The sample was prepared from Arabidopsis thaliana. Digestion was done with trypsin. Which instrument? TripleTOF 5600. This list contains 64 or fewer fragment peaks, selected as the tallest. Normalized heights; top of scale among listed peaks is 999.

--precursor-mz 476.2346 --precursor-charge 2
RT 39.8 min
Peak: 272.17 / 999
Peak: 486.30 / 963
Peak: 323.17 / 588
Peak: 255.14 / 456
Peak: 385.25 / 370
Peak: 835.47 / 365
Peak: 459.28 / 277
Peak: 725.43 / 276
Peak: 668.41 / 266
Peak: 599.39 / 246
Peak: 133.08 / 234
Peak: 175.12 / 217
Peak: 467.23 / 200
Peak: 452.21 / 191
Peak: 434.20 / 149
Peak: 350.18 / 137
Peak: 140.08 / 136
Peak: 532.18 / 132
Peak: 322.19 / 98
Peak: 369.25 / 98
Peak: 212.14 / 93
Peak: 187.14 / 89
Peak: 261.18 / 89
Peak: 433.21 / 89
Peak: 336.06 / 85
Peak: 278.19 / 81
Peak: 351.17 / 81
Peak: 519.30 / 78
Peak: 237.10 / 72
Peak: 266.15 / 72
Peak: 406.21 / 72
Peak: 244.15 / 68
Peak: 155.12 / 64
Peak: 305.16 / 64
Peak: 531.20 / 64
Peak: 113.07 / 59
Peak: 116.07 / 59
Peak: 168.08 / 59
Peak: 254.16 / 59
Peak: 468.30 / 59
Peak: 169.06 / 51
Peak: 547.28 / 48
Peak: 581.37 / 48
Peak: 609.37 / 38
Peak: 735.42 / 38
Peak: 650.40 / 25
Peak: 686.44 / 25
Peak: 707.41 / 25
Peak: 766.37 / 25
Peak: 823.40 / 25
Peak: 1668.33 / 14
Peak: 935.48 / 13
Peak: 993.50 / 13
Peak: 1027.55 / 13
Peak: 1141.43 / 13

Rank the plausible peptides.
QGS(ph)LTLPR
How sure: almost certain

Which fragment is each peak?
272.17 → y2
486.30 → y4
255.14 → y2-NH3
385.25 → y3
725.43 → y7-H3PO4
668.41 → y6-H3PO4
599.39 → y5
175.12 → y1
467.23 → prec-H2O++
336.06 → b3-NH3
168.08 → b2-H2O
254.16 → y2-H2O
468.30 → y4-H2O
581.37 → y5-H2O
766.37 → y6
823.40 → y7

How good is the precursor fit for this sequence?
Calc. m/z 476.2366, error -4.2 ppm.

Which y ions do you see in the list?
y1, y2, y3, y4, y5, y6 and y7.

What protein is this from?
ABSCISIC ACID-INSENSITIVE 5-like protein 2 (DPBF3, Q9LES3), residues 79 to 86; the same sequence is also encoded elsewhere (other genes: 18).

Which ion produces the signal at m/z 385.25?
That's y3 at m/z 385.25, in other words the last 3 residues (LPR), charge 1+.